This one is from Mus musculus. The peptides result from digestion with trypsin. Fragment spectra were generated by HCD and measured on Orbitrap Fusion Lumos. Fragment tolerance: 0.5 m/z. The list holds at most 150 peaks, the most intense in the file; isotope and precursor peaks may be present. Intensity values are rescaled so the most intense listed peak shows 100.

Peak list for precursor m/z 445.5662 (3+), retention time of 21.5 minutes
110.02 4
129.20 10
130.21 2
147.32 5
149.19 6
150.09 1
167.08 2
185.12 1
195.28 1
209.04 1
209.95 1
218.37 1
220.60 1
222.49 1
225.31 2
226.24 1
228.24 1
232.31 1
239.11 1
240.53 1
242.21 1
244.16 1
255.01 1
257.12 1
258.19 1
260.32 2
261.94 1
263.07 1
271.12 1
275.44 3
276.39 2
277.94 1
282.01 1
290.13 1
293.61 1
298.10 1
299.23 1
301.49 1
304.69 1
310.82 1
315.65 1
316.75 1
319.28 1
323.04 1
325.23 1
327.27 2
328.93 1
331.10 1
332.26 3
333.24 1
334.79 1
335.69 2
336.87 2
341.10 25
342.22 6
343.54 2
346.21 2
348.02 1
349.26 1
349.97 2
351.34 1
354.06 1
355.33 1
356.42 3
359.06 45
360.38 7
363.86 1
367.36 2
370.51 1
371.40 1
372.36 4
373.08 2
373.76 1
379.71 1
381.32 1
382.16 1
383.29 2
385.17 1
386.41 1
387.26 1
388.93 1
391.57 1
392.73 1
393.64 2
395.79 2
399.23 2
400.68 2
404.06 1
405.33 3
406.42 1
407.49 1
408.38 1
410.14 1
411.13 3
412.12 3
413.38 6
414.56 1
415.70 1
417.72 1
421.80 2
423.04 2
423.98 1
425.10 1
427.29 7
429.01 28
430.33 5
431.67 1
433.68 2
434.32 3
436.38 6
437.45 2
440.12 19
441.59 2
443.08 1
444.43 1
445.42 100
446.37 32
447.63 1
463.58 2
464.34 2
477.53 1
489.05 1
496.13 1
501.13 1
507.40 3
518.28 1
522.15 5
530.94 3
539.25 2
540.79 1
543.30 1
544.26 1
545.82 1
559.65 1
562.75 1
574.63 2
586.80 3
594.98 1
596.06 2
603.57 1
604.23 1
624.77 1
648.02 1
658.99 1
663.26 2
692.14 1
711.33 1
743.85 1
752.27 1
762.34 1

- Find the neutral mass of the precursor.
  M = (m/z − 1.00728) × 3 = 1333.677 Da.

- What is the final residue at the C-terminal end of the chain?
  It is lysine (K).

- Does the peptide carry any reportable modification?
  No, none to report.

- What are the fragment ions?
  147.32 [y1], 359.06 [b3], 496.13 [b4], 129.20 [y1-H2O], 341.10 [b3-H2O], 429.01 [b7-H2O++], 110.02 [Imm-H]

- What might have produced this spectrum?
  QETHQHLADKK
Estimated probability: 0.99

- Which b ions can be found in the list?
  b3 and b4.

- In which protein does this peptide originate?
  Small ribosomal subunit protein uS5m (Mrps5, Q99N87), residues 358 to 368.

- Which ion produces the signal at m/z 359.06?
  m/z 359.06 is assigned as b3, that is, the first 3 residues (QET), charge 1+.

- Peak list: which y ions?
  y1.